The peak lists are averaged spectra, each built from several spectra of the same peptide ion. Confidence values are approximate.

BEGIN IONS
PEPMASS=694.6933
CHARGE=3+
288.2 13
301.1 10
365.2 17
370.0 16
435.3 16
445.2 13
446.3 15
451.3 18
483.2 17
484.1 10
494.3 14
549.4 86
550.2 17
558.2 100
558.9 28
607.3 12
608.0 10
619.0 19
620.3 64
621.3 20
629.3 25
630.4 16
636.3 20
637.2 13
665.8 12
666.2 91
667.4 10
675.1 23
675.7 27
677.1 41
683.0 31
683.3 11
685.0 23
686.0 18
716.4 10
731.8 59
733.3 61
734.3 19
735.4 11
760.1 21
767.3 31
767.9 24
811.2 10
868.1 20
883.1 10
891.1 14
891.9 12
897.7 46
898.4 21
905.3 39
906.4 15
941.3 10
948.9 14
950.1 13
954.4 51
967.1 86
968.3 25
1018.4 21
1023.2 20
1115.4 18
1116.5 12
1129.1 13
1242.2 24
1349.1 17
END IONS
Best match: NGEYEAFGVPATILANFLR, probability 0.99
PTMs: none
Elemental formula: C96H144N24O28
Matched intensity: 56%
Bond coverage: 12 of 18
From protein: Inducible ornithine decarboxylase (speF, P24169)
Position in protein: 507-525
Residues the ladder does not order: N1-E3, Y4-F7, A11-T12
Fragment annotation: 288.2 = y2, 301.1 = b3, 435.3 = y3, 549.4 = y4, 558.2 = y10 2+, 608.0 = y11 2+, 619.0 = b12 2+, 620.3 = y5, 621.3 = y5 M+1, 636.3 = y12 2+, 666.2 = b13-H2O 2+, 675.7 = b13 2+, 731.8 = b14 2+, 733.3 = y6, 734.3 = y6 M+1, 767.3 = b15 2+, 811.2 = b7, 868.1 = b8, 897.7 = b17 2+, 954.4 = b18 2+, 967.1 = b9, 1018.4 = y9, 1115.4 = y10, 1116.5 = y10 M+1

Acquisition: Sample organism: Escherichia coli. Note that fragmentation was by CID. Fragment m/z values are accurate only to about 0.5.